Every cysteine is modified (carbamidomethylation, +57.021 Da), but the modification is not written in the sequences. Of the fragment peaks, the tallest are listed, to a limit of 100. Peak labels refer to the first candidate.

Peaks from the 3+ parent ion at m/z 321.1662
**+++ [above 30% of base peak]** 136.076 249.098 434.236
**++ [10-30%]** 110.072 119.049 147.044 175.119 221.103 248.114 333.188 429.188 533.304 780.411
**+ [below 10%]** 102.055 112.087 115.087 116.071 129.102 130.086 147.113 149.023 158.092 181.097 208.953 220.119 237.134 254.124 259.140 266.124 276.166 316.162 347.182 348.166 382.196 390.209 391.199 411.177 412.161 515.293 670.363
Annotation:
- 175.119: y1
- 276.166: y2
- 333.188: y3
- 434.236: y4
- 533.304: y5
- 670.363: y6
- 429.188: b3
- 158.092: y1-NH3
- 259.140: y2-NH3
- 316.162: y3-NH3
- 515.293: y5-H2O
- 780.411: y7-H2O
- 391.199: y7-NH3++
- 411.177: b3-H2O
- 412.161: b3-NH3
- 237.134: internal-HV
- 266.124: internal-QH
- 110.072: imm H
- 112.087: imm R-NH3
- 136.076: imm Y
Best candidate: YQHVTGTR
Match probability: 99%
Modifications: none
Formula: C41H64N14O13
Mass error: -1.0 ppm
Matched intensity: 65%
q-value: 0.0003
From protein: Mitochondrial intermediate peptidase (Mipep, A6H611)
Protein's organism: Mus musculus
Measured neutral mass: 960.477 Da
Residues whose order the peaks leave open: Y1-Q2

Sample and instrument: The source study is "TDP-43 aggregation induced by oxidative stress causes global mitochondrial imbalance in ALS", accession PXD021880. Source organism: Mus musculus. Proteolysis was carried out with trypsin. The mass spectrometer used for acquisition was Q Exactive HF. Where isotope peaks gave a fragment's charge, it was converted to its singly charged m/z.